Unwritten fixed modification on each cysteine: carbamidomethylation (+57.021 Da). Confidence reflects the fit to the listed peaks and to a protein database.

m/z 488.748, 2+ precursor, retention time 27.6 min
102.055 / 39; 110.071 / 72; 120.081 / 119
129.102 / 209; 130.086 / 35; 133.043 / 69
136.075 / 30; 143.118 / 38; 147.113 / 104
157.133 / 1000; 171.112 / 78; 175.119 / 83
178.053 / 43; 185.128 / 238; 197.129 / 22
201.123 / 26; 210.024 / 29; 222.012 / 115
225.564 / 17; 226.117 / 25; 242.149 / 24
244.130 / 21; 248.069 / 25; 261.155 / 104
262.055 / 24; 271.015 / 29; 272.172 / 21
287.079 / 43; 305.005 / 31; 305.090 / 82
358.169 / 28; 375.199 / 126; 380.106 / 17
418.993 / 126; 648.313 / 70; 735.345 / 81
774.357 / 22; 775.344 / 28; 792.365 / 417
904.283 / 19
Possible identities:
#1 ALGSCLNNK, confident
Mods: only the fixed ones | Elemental formula: C39H69N13O14S | Explained intensity: 76% | Bonds covered: 6 of 8
Fragment assignments:
ion	m/z
y1-H2O	129.10
y1-NH3	130.09
Imm-C(cam)	133.04
internal LG-CO	143.12
y1	147.11
a2	157.13
internal LG	171.11
b2	185.13
b3	242.15
y2-NH3	244.13
internal SC	248.07
y2	261.16
internal GSC-H2O	287.08
internal GSC	305.09
y3-NH3	358.17
y3	375.20
y5	648.31
y6	735.35
y7-H2O	774.36
y7-NH3	775.34
y7	792.37

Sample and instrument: This one is from Homo sapiens. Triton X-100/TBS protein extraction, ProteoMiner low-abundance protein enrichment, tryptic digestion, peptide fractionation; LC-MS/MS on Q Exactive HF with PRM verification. Experimental condition: material: colon tissue; method: LC-MS/MS, Q Exactive HF. Precursors were fragmented using HCD.